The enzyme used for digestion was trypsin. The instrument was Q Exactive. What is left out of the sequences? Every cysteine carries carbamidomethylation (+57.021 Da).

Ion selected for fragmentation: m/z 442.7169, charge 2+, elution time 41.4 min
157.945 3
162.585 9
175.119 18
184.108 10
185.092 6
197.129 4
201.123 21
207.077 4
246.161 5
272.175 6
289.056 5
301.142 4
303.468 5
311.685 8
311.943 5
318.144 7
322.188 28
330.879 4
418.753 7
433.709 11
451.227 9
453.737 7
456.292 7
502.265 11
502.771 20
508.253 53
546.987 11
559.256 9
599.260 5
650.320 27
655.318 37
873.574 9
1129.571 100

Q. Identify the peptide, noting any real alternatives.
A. QTFGEFR - confident, 98%

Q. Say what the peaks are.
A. 508.253 [y4+]; 655.318 [y5+]; 322.188 [y2+]; 175.119 [y1+]; 433.709 [precursor-H2O++]; 451.227 [y3+]

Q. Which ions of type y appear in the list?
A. y1, y2, y3, y4 and y5.

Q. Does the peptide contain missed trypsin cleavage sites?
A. It has none.

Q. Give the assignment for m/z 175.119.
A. For m/z 175.119, the assignment is y1+: the last residue (R), charge 1+.

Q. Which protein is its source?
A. Proteolipid protein 1b isoform X1 (plp1b, A0A6P6K2P9, Carassius auratus), residues 128 to 134; number of other genes with the same peptide: 1.